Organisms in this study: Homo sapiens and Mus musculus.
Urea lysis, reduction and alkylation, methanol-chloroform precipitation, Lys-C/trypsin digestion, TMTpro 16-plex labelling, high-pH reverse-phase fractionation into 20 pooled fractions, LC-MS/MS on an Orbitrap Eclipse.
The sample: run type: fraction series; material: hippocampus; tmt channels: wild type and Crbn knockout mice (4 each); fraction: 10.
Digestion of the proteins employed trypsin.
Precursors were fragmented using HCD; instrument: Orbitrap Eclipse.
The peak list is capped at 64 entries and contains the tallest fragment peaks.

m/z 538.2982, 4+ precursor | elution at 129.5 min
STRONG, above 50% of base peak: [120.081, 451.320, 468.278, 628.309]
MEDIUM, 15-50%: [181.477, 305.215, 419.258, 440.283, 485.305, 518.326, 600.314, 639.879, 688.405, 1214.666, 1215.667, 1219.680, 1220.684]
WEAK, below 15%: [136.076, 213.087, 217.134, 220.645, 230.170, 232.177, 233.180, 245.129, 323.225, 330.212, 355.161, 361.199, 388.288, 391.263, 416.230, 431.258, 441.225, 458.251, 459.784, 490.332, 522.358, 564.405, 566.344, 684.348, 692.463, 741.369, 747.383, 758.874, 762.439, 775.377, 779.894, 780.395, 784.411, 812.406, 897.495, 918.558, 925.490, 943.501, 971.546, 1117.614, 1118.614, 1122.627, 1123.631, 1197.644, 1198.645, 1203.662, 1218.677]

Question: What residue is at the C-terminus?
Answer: That is lysine (K).

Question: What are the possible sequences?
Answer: [+304.2071]-YC[+57.0215]FPFGRPEGALK[+304.2071]
Probability: 99%

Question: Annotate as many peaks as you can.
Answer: 451.320 y1 | 564.405 y2 | 692.463 y4 | 918.558 y6 | 459.784 y6++ | 566.344 y8++ | 639.879 y9++ | 688.405 y10++ | 468.278 b1 | 628.309 b2 | 775.377 b3 | 440.283 a1 | 600.314 a2 | 747.383 a3 | 217.134 int FP-CO | 245.129 int FP | 355.161 int PEGA | 361.199 int FGR | 458.251 int PFGR | 684.348 int PFGRPE | 120.081 imm(F) | 136.076 imm(Y) | 305.215 tag ion

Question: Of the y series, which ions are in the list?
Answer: y1, y2, y4, y6, y8, y9 and y10.

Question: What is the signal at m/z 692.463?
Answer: m/z 692.463 represents y4, namely the last 4 residues (GALK), charge 1+.